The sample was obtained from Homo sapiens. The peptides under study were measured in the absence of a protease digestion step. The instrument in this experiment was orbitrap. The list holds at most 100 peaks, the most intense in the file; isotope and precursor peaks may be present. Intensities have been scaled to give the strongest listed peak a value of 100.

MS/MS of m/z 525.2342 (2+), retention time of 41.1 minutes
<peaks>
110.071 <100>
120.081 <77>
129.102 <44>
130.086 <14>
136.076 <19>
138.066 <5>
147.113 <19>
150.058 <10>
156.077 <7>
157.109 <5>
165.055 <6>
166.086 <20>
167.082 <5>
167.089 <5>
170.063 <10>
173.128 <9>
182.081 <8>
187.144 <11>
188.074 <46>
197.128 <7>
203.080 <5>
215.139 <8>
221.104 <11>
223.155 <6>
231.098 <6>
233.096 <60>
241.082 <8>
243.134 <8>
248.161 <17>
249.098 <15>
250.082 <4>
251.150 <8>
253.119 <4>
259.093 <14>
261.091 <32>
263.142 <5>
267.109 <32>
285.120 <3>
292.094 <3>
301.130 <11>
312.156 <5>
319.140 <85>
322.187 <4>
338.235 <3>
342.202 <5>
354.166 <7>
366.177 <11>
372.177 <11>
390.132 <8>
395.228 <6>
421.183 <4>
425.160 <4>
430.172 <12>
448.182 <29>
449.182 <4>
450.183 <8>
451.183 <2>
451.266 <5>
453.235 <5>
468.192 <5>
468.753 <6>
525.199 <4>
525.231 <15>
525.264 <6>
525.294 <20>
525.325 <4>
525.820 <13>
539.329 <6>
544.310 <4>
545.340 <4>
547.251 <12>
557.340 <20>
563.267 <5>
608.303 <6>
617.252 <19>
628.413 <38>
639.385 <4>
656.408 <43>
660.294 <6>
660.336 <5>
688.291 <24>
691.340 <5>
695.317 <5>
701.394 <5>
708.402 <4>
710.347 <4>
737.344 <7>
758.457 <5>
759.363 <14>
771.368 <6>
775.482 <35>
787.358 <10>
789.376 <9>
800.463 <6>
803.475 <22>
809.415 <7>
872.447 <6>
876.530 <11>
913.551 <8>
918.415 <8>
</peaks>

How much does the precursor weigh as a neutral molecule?
1048.454 Da [(m/z − 1.00728) × 2].

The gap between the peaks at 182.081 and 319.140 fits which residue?
For a gap of 137.059, the match is histidine (H), with residue mass 137.059.

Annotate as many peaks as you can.
182.081 y1 +Y, 319.140 y2 +H, 448.182 y3 +E, 547.251 y4 +V, 660.336 y5 +L, 789.376 y6 +E, 918.415 y7 +E, 261.091 b2 +ME, 390.132 b3 +E, 301.130 y2-H2O, 430.172 y3-H2O, 771.368 y6-H2O, 233.096 a2, 525.231 precursor²⁺, 342.202 internal-ELV, 354.166 internal-EEL-H2O, 366.177 internal-VEH, 372.177 internal-EEL, 110.071 imm. H, 136.076 imm. Y, 449.182 y3+i

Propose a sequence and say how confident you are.
MEELVEHY
How sure: near certain, 99%
Also possible: none in contention

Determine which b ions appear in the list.
b2 and b3.

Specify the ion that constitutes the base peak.
It is imm. H at m/z 110.071: the immonium ion of histidine.